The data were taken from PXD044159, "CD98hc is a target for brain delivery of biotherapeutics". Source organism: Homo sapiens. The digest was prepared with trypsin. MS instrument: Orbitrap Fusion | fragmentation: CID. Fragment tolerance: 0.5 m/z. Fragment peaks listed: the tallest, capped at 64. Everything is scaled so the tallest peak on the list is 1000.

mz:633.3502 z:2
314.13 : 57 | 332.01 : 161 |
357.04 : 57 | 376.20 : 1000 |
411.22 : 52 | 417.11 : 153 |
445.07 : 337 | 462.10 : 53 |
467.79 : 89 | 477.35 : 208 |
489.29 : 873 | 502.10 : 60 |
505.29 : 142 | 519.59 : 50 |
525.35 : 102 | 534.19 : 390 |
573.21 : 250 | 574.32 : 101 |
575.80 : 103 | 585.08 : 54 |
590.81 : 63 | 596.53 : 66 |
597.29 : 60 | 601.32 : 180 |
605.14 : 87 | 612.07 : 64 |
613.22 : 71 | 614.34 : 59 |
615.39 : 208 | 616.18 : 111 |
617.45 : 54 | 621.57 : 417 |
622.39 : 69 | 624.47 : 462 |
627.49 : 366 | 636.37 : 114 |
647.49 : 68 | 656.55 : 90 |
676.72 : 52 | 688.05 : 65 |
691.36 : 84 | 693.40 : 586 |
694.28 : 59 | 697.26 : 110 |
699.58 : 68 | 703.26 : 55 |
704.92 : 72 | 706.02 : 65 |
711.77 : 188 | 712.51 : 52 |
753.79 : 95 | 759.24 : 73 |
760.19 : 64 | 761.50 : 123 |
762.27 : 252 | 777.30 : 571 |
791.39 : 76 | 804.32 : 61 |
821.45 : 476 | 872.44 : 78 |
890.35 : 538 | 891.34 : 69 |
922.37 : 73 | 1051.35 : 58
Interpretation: DTDIQGFLK(+229.16) (prob. 0.99)
PTMs: a TMT 6/10/11-plex tag on K9
Elemental formula: C54[13C]4H93N12[15N]O18
Explained intensity: 58%
Backbone bonds with an ion: 8 of 8
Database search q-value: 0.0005
From protein: Nuclear pore complex protein Nup93 (NUP93, Q8N1F7)
Position in protein: 95-103
Precursor neutral mass: 1264.686 Da
Residues whose order the peaks leave open: none
Peak identities:
314.13 b3-H2O
332.01 b3
376.20 y1
411.22 y5²⁺
417.11 a4
445.07 b4
467.79 y6²⁺
489.29 y2
525.35 y7²⁺
573.21 b5
574.32 b5+i
575.80 y8²⁺
613.22 b6-NH3
624.47 prec-H2O²⁺
636.37 y3
693.40 y4
694.28 y4+i
759.24 b7-H2O
777.30 b7
821.45 y5
872.44 b8-H2O
890.35 b8
891.34 b8+i